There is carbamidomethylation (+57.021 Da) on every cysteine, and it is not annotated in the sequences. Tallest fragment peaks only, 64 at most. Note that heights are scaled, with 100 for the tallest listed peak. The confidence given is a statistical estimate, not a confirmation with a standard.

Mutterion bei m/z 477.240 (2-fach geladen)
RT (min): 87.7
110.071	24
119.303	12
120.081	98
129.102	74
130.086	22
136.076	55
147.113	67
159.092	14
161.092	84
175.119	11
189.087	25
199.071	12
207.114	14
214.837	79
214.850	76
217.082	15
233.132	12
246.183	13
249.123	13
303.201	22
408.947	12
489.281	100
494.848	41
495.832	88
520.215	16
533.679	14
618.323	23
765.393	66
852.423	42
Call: TSFEWGVK
How sure: very high, 99%
Mods: none | Chemical formula: C45H64N10O13 | Monoisotopic mass: 952.4654 Da | Intensity explained: 58% | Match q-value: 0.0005 | Observed mass: 952.465 Da | Stretches of unproven order: none
What each peak is: 120.08 (F immonium); 129.10 (y1-H2O); 130.09 (y1-NH3); 147.11 (y1); 159.09 (W immonium); 161.09 (a2); 189.09 (b2); 246.18 (y2); 303.20 (y3); 489.28 (y4); 520.22 (int FEWG); 618.32 (y5); 765.39 (y6); 852.42 (y7)

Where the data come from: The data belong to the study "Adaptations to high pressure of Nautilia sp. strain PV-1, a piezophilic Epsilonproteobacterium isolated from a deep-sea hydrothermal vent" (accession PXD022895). Species: Nautilia sp. PV-1. The study examines how hydrostatic pressure affects protein expression in a piezophilic, thermophilic, chemolithoautotrophic deep-sea vent bacterium. Cells were grown in a high-pressure continuous culture at high pressure (20 MPa) and low pressure, and in low-pressure batch culture, and compared by label-free spectral-counting proteomics with two biological and two technical replicates. Experimental condition: strain: PV-1; material: cells; genome: NZ_CP026530. Protease for the digest: trypsin. Instrument: Q Exactive HF.